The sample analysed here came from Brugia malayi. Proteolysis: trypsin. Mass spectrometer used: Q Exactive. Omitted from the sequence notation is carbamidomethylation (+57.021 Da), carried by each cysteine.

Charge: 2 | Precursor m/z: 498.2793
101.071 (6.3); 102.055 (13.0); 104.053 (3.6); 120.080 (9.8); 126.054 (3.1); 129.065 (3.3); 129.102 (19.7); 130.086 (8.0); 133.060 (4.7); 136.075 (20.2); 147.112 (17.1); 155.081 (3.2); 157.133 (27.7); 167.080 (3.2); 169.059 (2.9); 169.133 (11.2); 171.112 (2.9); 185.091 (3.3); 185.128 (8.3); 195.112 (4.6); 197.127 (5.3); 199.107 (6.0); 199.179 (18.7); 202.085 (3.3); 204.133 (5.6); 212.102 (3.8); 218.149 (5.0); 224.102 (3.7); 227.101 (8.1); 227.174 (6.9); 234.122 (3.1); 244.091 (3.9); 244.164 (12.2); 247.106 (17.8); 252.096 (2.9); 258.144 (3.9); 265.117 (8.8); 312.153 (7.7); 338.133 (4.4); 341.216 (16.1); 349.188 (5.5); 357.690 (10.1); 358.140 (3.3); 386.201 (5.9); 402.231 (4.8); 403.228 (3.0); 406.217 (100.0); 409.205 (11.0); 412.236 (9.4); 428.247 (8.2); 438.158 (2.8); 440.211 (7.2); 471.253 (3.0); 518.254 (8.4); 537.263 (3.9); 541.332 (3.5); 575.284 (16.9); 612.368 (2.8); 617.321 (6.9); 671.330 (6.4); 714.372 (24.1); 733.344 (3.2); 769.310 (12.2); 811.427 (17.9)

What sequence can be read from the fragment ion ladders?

A precursor at m/z 498.2793 with charge 2+ means a neutral mass of 994.544 Da.

Here is the y series, read from the C-terminus and starting from water plus a proton (19.018):
y1 147.112: +128.094 = K
y3 403.228: +256.116 = maybe Q + Q
y4 518.254: +115.026 = D
y5 617.321: +99.067 = V
y6 714.372: +97.051 = P
y7 811.427: +97.055 = P
Last y -> MH+ (whole peptide): 184.12 = possibly A + L/I (order not shown)

Reading, N- to C-terminus: (184.12 Da)PPVD(256.116 Da)K (unresolved stretches are given as masses).

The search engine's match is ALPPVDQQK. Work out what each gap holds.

AL accounts for the 184.12 gap (calc. 184.121).
QQ accounts for the 256.116 gap (calc. 256.117).
Calculated mass 994.545 Da; observed 994.544 Da.

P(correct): 0.99
Peaks accounted for:
  406.22 y7++
  157.13 a2
  714.37 y6
  129.10 y1-H2O
  811.43 y7
  147.11 y1
  409.21 int PPVD
  357.69 y6++
  518.25 y4
  185.13 b2
  130.09 y1-NH3
  312.15 int PVD
  440.21 int PVDQ
  617.32 y5
  101.07 imm. Q
  386.20 y3-NH3
  537.26 int PPVDQ
  258.14 y2-NH3
  403.23 y3